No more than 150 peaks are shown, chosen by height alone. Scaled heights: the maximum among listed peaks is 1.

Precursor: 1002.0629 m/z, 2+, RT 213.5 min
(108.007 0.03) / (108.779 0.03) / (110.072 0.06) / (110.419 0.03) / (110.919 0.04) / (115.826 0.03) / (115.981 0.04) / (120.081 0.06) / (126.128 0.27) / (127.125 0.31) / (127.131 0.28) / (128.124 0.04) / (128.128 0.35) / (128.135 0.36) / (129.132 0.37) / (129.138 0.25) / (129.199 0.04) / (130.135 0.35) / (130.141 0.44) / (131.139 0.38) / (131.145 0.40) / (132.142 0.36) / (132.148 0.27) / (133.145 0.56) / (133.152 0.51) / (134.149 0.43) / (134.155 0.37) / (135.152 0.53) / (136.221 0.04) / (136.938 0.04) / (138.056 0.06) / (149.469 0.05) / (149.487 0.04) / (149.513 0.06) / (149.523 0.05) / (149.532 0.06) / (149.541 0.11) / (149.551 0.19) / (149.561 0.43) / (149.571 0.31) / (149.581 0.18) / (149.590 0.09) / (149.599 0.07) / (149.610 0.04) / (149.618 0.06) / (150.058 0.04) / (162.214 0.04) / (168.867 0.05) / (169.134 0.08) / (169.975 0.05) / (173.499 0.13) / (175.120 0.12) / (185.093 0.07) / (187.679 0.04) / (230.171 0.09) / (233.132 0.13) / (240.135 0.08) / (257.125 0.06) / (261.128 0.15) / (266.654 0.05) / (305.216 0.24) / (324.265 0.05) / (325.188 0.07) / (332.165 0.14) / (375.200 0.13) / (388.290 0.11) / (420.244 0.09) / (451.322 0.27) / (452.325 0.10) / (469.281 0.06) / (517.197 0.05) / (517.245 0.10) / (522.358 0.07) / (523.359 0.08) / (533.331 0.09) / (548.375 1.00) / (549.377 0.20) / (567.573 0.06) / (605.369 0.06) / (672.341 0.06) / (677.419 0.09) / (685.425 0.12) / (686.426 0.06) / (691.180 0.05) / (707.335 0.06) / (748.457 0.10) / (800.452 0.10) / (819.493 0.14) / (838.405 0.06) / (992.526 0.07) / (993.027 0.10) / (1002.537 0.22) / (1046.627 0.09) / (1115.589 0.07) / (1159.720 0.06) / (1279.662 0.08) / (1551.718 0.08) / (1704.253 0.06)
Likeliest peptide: M[+15.9949]IAGQVLDINLAAEPK[+304.2071]
Chance of being right: 99%
Mods: oxidation on M1 and a TMTpro tag on K16
Calculated mass: 2002.1094 Da
Precursor mass error: +0.9 ppm
Intensity explained: 65%
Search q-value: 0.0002
From protein: Heterogeneous nuclear ribonucleoproteins C1/C2 (Hnrnpc, Q9Z204)
Location: 74-89
Observed mass: 2002.111 Da
Order taken from the database: M1-I2, G4-Q5, V6-I9, N10-L11
Ions assigned:
451.322: y1
548.375: y2
677.419: y3
748.457: y4
819.493: y5
1046.627: y7
261.128: b2
332.165: b3
517.245: b5
325.188: b4-CH4SO
233.132: a2
257.125: int. AGQ
305.216: cleaved tag
126.128: tag reporter
127.125: tag reporter
127.131: tag reporter
128.124: tag reporter
128.128: tag reporter
128.135: tag reporter
129.132: tag reporter
129.138: tag reporter
130.135: tag reporter
130.141: tag reporter
131.139: tag reporter
131.145: tag reporter
132.142: tag reporter
132.148: tag reporter
133.145: tag reporter
133.152: tag reporter
134.149: tag reporter
134.155: tag reporter
135.152: tag reporter
452.325: y1 M+1
549.377: y2 M+1

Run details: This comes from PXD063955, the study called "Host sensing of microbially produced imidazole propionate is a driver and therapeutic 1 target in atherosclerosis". Species of origin: Mus musculus. Protein digestion was performed with trypsin. Spectra were acquired by HCD fragmentation; the instrument was Orbitrap Fusion.